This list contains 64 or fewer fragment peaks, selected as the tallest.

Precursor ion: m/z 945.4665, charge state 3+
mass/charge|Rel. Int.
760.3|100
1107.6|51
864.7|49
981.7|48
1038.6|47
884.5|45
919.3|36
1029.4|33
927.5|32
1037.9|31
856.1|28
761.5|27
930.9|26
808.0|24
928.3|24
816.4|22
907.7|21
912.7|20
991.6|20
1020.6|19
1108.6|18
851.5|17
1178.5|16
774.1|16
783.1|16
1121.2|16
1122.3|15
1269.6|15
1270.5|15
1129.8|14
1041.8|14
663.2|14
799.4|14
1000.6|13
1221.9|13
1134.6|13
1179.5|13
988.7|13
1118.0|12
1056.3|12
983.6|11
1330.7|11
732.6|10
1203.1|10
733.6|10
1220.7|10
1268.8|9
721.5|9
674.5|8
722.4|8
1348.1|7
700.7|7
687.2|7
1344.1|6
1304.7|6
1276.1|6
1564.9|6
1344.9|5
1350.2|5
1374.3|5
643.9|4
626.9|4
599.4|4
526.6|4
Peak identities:
ion	m/z
y6	760.3
y9	1107.6
b15 2+	864.7
b17 2+	981.7
b8	884.5
y8-NH3	927.5
b18 2+	1037.9
y6 isotope	761.5
b14 2+	808.0
y8-NH3 isotope	928.3
y23 3+	912.7
y9 isotope	1108.6
y5	663.2
y18 2+	1118.0
b9	983.6
b23 2+ or y11-H2O	1330.7
y20 2+	1203.1
y10	1220.7
b12 2+	687.2
Putative peptide: VTDNGLQRVEMENQIYAIPEDIMR
Conf.: confident
Modifications: none
Calculated mass: 2833.3739 Da
Precursor mass error: +1.3 ppm
Share of listed intensity explained: 47%

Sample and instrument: Proteolytic enzyme: trypsin. Fragments were measured at unit resolution, so match them within 0.5 m/z.